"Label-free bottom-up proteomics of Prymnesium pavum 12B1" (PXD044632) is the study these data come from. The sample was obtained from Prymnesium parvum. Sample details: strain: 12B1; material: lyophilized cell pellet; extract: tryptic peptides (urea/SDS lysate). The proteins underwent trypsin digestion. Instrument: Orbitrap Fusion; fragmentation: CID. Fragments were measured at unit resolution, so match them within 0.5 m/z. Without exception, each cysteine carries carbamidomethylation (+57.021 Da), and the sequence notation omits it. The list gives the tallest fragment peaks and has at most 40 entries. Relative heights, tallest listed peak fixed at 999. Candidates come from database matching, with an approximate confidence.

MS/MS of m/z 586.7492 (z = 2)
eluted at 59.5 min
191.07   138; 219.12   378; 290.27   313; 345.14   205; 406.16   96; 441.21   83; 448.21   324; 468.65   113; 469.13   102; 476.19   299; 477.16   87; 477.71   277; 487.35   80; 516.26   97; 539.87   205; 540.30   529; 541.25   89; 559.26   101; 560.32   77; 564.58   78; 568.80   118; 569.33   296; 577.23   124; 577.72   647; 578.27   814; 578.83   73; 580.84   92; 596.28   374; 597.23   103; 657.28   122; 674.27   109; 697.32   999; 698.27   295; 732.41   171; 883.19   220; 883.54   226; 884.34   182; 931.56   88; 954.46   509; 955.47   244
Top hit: FAAWTCTCR
Conf.: near certain
Modified residues: only the fixed ones
Precursor error: -5.5 ppm
Matched intensity: 54%
Backbone bonds with an ion: 4 of 8
Assigned peaks: 697.32 y5, 577.72 p-H2O++, 954.46 y7, 219.12 b2, 596.28 y4, 290.27 b3, 476.19 b4, 698.27 y5 M+1, 477.71 y7++, 955.47 y7 M+1, 883.54 y6, 191.07 a2, 577.23 b5, 597.23 y4 M+1, 559.26 b5-H2O, 477.16 b4 M+1